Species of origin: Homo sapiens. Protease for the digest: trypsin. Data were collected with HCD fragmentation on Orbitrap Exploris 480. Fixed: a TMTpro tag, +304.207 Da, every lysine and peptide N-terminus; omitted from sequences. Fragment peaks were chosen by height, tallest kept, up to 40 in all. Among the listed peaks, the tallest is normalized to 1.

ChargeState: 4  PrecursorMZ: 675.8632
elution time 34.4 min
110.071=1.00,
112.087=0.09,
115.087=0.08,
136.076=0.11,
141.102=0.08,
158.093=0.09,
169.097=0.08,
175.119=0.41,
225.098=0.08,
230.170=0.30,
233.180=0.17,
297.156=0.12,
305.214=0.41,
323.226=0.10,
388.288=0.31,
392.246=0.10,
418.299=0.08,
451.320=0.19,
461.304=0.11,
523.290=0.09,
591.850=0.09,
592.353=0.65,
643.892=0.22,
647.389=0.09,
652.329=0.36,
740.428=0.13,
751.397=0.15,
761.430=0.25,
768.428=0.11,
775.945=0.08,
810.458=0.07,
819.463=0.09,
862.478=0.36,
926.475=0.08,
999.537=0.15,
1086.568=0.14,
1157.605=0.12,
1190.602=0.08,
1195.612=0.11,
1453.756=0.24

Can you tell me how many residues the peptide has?
18 amino acid residues.

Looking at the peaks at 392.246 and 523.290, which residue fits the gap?
Between the peaks lies a gap of 131.044, matching methionine (M), for which the residue mass is 131.040.

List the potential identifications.
SMEVKPAQASHTNYLLM[+15.9949]R
Chance of being right: 99%

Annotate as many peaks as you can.
* 175.12 = y1
* 926.48 = y7
* 392.25 = b1
* 523.29 = b2
* 652.33 = b3
* 751.40 = b4
* 592.35 = b5 2+
* 740.43 = b8 2+
* 775.95 = b9 2+
* 819.46 = b10 2+
* 158.09 = y1-NH3
* 647.39 = y5-CH4SO
* 761.43 = y6-CH4SO
* 862.48 = y7-CH4SO
* 999.54 = y8-CH4SO
* 1086.57 = y9-CH4SO
* 1157.61 = y10-CH4SO
* 1453.76 = y13-CH4SO
* 810.46 = b10-H2O 2+
* 141.10 = int(PA-CO)
* 169.10 = int(PA)
* 225.10 = int(SH)
* 297.16 = int(PAQ)
* 110.07 = H immonium
* 112.09 = R-NH3 immonium
* 136.08 = Y immonium
* 305.21 = cleaved tag